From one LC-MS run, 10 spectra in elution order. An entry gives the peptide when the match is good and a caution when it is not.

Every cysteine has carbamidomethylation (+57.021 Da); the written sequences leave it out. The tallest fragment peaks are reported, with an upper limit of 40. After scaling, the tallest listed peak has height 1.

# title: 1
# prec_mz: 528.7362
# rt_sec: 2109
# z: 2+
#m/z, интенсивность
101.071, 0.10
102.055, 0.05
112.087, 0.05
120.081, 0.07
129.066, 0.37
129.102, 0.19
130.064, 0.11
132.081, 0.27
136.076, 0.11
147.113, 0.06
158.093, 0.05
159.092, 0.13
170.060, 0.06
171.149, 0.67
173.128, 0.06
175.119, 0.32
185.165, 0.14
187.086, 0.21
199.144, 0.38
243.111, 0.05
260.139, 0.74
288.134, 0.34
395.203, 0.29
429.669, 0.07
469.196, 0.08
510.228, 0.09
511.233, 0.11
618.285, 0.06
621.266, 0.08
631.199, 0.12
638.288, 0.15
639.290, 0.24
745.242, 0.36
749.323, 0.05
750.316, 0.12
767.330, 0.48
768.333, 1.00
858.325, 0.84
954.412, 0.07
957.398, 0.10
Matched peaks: 101.071 (immonium Q); 102.055 (immonium E); 112.087 (immonium R-NH3); 136.076 (immonium Y); 158.093 (y1-NH3); 159.092 (immonium W); 175.119 (y1); 260.139 (a2); 288.134 (b2); 395.203 (y3); 510.228 (y4); 511.233 (y4 iso1); 621.266 (y5-NH3); 638.288 (y5); 639.290 (y5 iso1); 749.323 (y6-H2O); 767.330 (y6); 768.333 (y6 iso1)
Candidate peptides:
  TWEQDGYR via the M+2 peak, secure, 99%
Explained intensity: 50%
Protein: RING-type domain-containing protein (Mp_3g02630, A0AAF6AWR9)
Species: Marchantia polymorpha

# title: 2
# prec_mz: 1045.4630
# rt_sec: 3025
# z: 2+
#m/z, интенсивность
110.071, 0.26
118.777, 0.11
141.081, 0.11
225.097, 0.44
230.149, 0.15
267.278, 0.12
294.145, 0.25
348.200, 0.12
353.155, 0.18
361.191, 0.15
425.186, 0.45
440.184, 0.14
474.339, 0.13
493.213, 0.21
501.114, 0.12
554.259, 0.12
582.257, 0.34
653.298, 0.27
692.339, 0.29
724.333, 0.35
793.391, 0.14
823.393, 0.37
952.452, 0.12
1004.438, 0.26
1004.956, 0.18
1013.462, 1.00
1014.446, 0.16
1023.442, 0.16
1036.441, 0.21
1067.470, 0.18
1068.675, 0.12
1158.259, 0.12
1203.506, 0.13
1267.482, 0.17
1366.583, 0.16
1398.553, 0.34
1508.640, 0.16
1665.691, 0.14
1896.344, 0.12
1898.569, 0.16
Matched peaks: 110.071 (immonium H); 225.097 (b2); 230.149 (y2-CH4SO); 294.145 (y2); 353.155 (b4); 361.191 (y3-CH4SO); 425.186 (y3); 440.184 (b5); 493.213 (b6-H2O); 582.257 (b7); 653.298 (b8); 692.339 (y6); 724.333 (b9); 793.391 (y7); 823.393 (b10); 952.452 (b11); 1013.462 (parent-CH4SO^2); 1023.442 (y9); 1036.441 (parent-H2O^2); 1067.470 (b12); 1203.506 (y11-CH4SO); 1366.583 (y12); 1398.553 (b15); 1508.640 (y14)
Candidate peptides:
  HSGASAAAAVEDDDTPAVMM[+15.9949]K, probable, 95%
  HSGASAAAAVEDDDTPAVM[+15.9949]MK, outside chance, 5%
The fragments leave the site open.
Explained intensity: 74%
Protein: cysteine desulfurase (AXG93_107s1240, A0A176WJF5)
Species: Marchantia polymorpha

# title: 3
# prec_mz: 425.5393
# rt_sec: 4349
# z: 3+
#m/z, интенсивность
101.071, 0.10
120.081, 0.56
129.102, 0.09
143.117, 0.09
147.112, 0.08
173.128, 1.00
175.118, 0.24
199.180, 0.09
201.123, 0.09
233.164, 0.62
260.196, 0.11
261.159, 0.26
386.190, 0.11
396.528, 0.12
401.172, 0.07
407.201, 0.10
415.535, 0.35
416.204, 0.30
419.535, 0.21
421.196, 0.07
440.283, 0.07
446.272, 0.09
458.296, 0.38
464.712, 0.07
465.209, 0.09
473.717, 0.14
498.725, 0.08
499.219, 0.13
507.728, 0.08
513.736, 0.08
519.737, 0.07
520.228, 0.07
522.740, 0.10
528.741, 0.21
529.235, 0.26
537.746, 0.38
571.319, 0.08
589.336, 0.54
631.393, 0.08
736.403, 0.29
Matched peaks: 101.071 (immonium Q); 173.128 (a2); 175.118 (y1); 201.123 (b2); 396.528 (y10^3); 419.535 (parent-H2O^3); 446.272 (y4); 464.712 (y8-H2O^2); 465.209 (y8-NH3^2); 473.717 (y8^2); 528.741 (y9-H2O^2); 529.235 (y9-NH3^2); 537.746 (y9^2)
Candidate peptides:
  SIQDAYISAIR with a calcium ion in place of two protons (+37.947 Da) (unlocalised), outside chance, 30%
  another sequence or form, favoured, 70%

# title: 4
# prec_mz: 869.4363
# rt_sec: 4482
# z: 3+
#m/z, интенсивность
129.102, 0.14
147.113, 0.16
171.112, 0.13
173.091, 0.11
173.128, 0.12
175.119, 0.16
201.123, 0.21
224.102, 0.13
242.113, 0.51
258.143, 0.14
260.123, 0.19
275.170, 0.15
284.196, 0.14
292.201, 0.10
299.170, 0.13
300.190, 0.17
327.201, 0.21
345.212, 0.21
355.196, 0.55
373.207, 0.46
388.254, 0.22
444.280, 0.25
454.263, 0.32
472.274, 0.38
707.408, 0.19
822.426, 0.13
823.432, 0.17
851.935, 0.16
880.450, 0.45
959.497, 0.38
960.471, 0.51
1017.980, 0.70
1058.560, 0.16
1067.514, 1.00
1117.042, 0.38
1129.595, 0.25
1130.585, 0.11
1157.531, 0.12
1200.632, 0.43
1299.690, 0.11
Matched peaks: 129.102 (y1-H2O); 147.113 (y1); 171.112 (VA internal); 173.091 (b2); 173.128 (SL-CO internal); 201.123 (SL internal); 242.113 (b3-H2O); 258.143 (y2-NH3); 260.123 (b3); 275.170 (y2); 300.190 (SLV internal); 345.212 (a4); 355.196 (b4-H2O); 373.207 (b4); 388.254 (y3); 444.280 (a5); 454.263 (b5-H2O); 472.274 (b5); 707.408 (y6); 822.426 (y7); 823.432 (y16^2); 851.935 (y17^2); 880.450 (y18^2); 959.497 (y8); 960.471 (y19^2); 1017.980 (y20^2); 1058.560 (y9); 1067.514 (y21^2); 1117.042 (y22^2); 1129.595 (y10); 1200.632 (y11); 1299.690 (y12)
Candidate peptides:
  ATSLVVDCGGGSTTVAAVHDGYVLQK via the M+1 peak, secure, 99%
Explained intensity: 90%
Protein: Actin-related protein 4 (AXG93_4685s1000, A0A176WKC8)
Species: Marchantia polymorpha

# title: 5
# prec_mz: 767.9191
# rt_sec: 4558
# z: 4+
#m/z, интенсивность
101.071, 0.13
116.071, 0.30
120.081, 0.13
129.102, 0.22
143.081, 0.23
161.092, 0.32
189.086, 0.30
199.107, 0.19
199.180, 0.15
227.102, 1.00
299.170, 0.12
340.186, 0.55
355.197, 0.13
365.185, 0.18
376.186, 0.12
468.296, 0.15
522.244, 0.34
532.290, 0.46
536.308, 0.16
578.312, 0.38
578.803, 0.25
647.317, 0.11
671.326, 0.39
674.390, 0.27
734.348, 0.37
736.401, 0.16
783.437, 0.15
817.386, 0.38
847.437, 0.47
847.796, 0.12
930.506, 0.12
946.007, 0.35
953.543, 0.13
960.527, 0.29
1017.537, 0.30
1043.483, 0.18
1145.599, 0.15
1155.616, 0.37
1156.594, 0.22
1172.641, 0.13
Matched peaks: 101.071 (immonium Q); 129.102 (y1-H2O); 161.092 (a2); 189.086 (b2); 340.186 (PEI internal); 355.197 (PEK internal); 365.185 (y3); 536.308 (PEIPV internal); 578.312 (y10^2); 674.390 (y6); 930.506 (y8); 946.007 (y17^2); 960.527 (y26^3); 1155.616 (y10); 1172.641 (y21^2)
Candidate peptides:
  STPEIPVPEKVPAKDPVQPQQQPLVSMK via the M+1 peak, probable, 90%
Explained intensity: 37%
Protein: Uncharacterized protein (AXG93_163s1270, A0A176VCA7)
Species: Marchantia polymorpha

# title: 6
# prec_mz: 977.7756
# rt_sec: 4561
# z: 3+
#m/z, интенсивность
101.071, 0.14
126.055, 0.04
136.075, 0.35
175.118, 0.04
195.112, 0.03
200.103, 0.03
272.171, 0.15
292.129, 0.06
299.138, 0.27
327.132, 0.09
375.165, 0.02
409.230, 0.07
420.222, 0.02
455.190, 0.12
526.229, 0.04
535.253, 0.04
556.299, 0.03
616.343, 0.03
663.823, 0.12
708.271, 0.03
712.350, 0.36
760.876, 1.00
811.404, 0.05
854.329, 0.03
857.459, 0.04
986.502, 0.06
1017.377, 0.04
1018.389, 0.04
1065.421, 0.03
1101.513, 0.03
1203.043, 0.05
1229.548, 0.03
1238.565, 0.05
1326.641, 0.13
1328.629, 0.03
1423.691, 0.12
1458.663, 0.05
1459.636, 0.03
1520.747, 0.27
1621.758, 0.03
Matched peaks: 101.071 (immonium Q); 136.075 (immonium Y); 175.118 (y1); 195.112 (PP internal); 200.103 (QA internal); 272.171 (y2); 292.129 (YQ internal); 299.138 (a2); 327.132 (b2); 409.230 (y3); 420.222 (PPPQ internal); 455.190 (b3); 526.229 (b4); 535.253 (PPPQD internal); 556.299 (y4); 663.823 (y11^2); 712.350 (y12^2); 760.876 (y13^2); 811.404 (y14^2); 857.459 (y7); 986.502 (y8); 1229.548 (y23-NH3^2); 1326.641 (y11); 1423.691 (y12); 1520.747 (y13)
Candidate peptides:
  YYQAGSSEMYGATPPPQDESTLFHPR via the M+2 peak, secure, 99%
Explained intensity: 87%

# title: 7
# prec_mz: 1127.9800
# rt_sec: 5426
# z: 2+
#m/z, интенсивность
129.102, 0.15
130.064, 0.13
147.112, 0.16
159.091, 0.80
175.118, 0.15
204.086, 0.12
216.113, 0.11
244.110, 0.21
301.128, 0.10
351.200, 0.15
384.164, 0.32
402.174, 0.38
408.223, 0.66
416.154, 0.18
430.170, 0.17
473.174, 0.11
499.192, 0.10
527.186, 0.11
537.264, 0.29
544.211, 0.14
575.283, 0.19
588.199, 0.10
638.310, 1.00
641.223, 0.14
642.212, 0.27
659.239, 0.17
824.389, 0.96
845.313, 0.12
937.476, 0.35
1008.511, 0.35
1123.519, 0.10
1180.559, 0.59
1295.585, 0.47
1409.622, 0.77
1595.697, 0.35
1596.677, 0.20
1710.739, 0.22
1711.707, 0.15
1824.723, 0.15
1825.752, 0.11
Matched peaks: 129.102 (y1-H2O); 147.112 (y1); 159.091 (immonium W); 301.128 (WN internal); 351.200 (y3); 402.174 (a4); 408.223 (y4); 416.154 (WND internal); 430.170 (b4); 473.174 (DGWN internal); 527.186 (b5-NH3); 537.264 (y5); 544.211 (b5); 638.310 (y6); 641.223 (b6-H2O); 642.212 (b6-NH3); 659.239 (b6); 824.389 (y7); 845.313 (b7); 937.476 (y8); 1008.511 (y9); 1180.559 (y11); 1295.585 (y12); 1409.622 (y13); 1595.697 (y14); 1710.739 (y15)
Candidate peptides:
  ADGWNDWNDGDALWTEGGFK via the M+1 peak, secure, 99%
Explained intensity: 81%
Protein: Arf-GAP domain-containing protein (AXG93_411s1150, A0A176VFM5)
Species: Marchantia polymorpha

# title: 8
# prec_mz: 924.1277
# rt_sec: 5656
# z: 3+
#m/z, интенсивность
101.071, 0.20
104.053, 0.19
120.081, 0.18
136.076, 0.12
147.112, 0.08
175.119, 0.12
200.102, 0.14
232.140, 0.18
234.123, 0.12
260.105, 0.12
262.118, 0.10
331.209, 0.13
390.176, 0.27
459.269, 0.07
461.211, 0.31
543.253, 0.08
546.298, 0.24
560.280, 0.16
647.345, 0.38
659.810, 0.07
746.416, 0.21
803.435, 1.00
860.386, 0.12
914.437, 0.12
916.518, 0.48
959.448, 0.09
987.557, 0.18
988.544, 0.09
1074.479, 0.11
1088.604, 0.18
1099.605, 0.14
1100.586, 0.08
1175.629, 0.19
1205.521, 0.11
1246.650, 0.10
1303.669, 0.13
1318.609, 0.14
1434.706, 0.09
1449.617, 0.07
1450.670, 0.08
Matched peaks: 101.071 (immonium Q); 104.053 (immonium M); 120.081 (immonium F); 175.119 (y1); 200.102 (QA internal); 232.140 (y2); 234.123 (a2); 262.118 (b2); 331.209 (y3); 390.176 (b3); 459.269 (y4); 461.211 (b4); 543.253 (b5-NH3); 546.298 (y5); 560.280 (b5); 647.345 (y6); 746.416 (y7); 803.435 (y8); 860.386 (b8); 916.518 (y9); 959.448 (b9); 987.557 (y10); 1074.479 (b10); 1088.604 (y11); 1175.629 (y12); 1205.521 (b11); 1318.609 (b12)
Candidate peptides:
  NFQAVDGQVDMLM[+15.9949]QSTALGVTSQVGR via the M+2 peak, probable, 90%
Explained intensity: 82%

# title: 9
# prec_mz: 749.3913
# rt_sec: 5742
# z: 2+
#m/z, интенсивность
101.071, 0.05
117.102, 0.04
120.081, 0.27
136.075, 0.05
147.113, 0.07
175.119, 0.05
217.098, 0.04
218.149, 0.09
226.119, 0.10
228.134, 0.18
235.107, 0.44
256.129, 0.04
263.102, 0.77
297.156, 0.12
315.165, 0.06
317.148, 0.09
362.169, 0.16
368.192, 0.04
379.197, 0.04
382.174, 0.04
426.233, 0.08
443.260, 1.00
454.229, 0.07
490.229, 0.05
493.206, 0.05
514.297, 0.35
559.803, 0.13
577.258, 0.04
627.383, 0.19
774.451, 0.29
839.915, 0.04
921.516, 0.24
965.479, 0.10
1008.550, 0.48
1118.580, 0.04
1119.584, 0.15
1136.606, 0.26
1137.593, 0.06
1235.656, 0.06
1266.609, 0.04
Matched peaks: 101.071 (immonium Q); 120.081 (immonium F); 147.113 (y1); 218.149 (y2); 226.119 (PQ internal); 228.134 (VQ internal); 235.107 (a2); 263.102 (b2); 297.156 (APQ internal); 315.165 (VQS internal); 362.169 (b3); 368.192 (APQA internal); 382.174 (SFF internal); 426.233 (y4-NH3); 443.260 (y4); 490.229 (b4); 514.297 (y5); 559.803 (y10-H2O^2); 577.258 (b5); 627.383 (y6); 774.451 (y7); 921.516 (y8); 1008.550 (y9); 1118.580 (y10-H2O); 1119.584 (y10-NH3); 1136.606 (y10)
Candidate peptides:
  N[+0.9840]FVQSFFLAPQAK, secure, 98%
Explained intensity: 88%
Protein: NTF2 domain-containing protein (AXG93_1593s1500, A0A176WNK1)
Species: Marchantia polymorpha

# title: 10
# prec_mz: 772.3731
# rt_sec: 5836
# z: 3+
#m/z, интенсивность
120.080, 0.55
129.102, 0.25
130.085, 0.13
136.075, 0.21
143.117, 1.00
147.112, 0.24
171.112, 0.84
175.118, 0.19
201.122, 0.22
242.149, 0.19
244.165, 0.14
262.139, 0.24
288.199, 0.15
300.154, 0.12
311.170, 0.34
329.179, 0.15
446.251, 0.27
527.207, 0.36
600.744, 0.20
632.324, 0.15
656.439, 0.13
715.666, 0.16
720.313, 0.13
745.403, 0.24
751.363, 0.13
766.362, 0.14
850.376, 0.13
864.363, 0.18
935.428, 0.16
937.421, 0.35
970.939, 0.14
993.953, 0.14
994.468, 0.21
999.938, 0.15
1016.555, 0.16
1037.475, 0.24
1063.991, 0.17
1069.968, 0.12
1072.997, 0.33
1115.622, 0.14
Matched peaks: 120.080 (immonium F); 129.102 (y1-H2O); 130.085 (y1-NH3); 143.117 (a2); 147.112 (y1); 171.112 (b2); 201.122 (SI internal); 242.149 (b3); 262.139 (y2); 300.154 (IAD internal); 311.170 (b4-H2O); 329.179 (b4); 632.324 (y6); 715.666 (y21^3); 745.403 (y7); 766.362 (parent-H2O^3); 937.421 (y18^2); 993.953 (y19^2); 1016.555 (y10); 1037.475 (y20^2); 1063.991 (y21-H2O^2); 1072.997 (y21^2); 1115.622 (y11)
Candidate peptides:
  AVASISAGNDEFVGTLIADAIDK plus a calcium ion in place of two protons (+37.947 Da), site not determined, uncertain, 40%
  another sequence or form, uncertain, 60%

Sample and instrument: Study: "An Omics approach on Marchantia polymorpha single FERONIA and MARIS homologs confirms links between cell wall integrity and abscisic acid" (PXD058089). The sample analysed here came from Marchantia polymorpha. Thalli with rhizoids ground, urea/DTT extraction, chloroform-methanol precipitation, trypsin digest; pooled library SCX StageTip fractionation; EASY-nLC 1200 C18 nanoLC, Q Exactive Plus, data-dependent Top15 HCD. Conditions of this sample: run type: fraction series; material: thallus with rhizoids; pooled conditions: Tak-1, Tak-2, Mpfer-1, Mpmri-1; extract: strong cation exchange fractionation; fraction: SCX fraction 7. Peptides were generated by digestion with trypsin. Fragmentation: HCD; instrument: Q Exactive Plus.